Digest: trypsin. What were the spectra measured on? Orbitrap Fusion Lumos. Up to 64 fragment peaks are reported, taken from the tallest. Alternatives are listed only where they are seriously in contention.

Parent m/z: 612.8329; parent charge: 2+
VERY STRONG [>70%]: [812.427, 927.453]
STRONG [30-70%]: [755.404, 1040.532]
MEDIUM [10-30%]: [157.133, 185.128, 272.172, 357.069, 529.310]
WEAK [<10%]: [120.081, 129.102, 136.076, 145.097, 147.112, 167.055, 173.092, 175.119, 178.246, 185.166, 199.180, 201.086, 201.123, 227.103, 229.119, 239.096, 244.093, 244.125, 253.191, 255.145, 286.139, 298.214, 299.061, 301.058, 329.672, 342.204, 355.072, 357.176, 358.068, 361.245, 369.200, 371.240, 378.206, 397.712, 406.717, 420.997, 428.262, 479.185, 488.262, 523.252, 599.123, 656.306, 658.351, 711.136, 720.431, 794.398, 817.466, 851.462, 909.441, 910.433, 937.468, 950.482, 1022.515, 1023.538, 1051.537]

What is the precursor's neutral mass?
Applying (m/z − 1.00728) × 2 yields 1223.651 Da.

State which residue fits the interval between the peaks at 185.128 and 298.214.
The gap amounts to 113.086; the matching residue is leucine or isoleucine (L/I) at residue mass 113.084.

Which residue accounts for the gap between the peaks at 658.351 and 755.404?
Gap: 97.053 | Match: proline (P) | Residue mass: 97.053

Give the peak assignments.
927.453  y9
812.427  y8
1040.532  y10
755.404  y7
185.128  b2
157.133  a2
529.310  y5
272.172  y2
428.262  y4
909.441  y9-H2O
658.351  y6
378.206  y7 2+
229.119  internal-ID
406.717  y8 2+
175.119  y1
255.145  y2-NH3
910.433  y9-NH3
286.139  internal-IDG
201.123  internal-ID-CO
369.200  y7-H2O 2+
397.712  y8-H2O 2+
371.240  y3
298.214  b3
342.204  internal-LID
227.103  internal-PE

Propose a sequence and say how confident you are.
ALIDGPETGVPR [high, 99%]

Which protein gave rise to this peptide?
KOW domain-containing protein (g.12911, A0A1B6GK50, Cuerna arida), residues 92 to 103.

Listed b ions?
b2 and b3.

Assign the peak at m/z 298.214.
At m/z 298.214: b3, corresponding to the first 3 residues (ALI), charge 1+.

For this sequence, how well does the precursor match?
Computed m/z 612.8328, giving +0.2 ppm error.